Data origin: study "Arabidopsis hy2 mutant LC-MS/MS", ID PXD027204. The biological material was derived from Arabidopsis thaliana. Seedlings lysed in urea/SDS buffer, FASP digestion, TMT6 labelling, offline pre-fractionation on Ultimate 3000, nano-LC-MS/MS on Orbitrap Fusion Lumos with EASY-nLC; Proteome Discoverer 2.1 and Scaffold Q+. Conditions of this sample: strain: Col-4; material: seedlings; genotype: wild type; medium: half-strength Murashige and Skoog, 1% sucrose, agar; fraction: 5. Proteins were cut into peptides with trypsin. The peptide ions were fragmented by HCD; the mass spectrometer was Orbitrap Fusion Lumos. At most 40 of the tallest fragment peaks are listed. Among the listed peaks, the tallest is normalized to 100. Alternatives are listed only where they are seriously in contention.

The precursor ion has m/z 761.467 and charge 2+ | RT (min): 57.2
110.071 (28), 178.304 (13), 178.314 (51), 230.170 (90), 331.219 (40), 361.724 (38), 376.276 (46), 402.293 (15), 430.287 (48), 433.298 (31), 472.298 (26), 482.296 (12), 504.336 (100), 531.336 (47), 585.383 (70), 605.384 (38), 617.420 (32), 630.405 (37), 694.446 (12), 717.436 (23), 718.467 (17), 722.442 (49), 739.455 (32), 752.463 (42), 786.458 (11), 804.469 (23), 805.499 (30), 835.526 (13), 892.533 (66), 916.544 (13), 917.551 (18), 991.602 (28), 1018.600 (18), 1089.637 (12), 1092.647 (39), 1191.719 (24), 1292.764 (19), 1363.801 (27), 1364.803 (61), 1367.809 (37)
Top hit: [TMT6plex]-TVTVSSLTAGK[TMT6plex], 0.99
Mods: a TMT 6/10/11-plex tag on the N-terminus and a TMT 6/10/11-plex tag on K11
Explained intensity: 61%
Cleavages seen: 10 of 10
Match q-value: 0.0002
Measured neutral mass: 1520.919 Da
Order not shown by the fragments: none
Explained peaks: 376.28 is y1 | 433.30 is y2 | 504.34 is y3 | 605.38 is y4 | 718.47 is y5 | 805.50 is y6 | 892.53 is y7 | 991.60 is y8 | 1092.65 is y9 | 1191.72 is y10 | 331.22 is b1 | 430.29 is b2 | 531.34 is b3 | 630.41 is b4 | 717.44 is b5 | 804.47 is b6 | 917.55 is b7 | 1018.60 is b8 | 1089.64 is b9 | 786.46 is b6-H2O | 402.29 is a2 | 752.46 is parent-H2O++ | 230.17 is whole tag
Likely also present: [TMT6plex]-EILHIQGGQC[Carbamidomethyl]GNQIGAK[TMT6plex] (3+), giving 472.30 is b2 | 585.38 is b3 | 617.42 is y4 | 722.44 is b4 | 835.53 is b5 | 916.54 is y7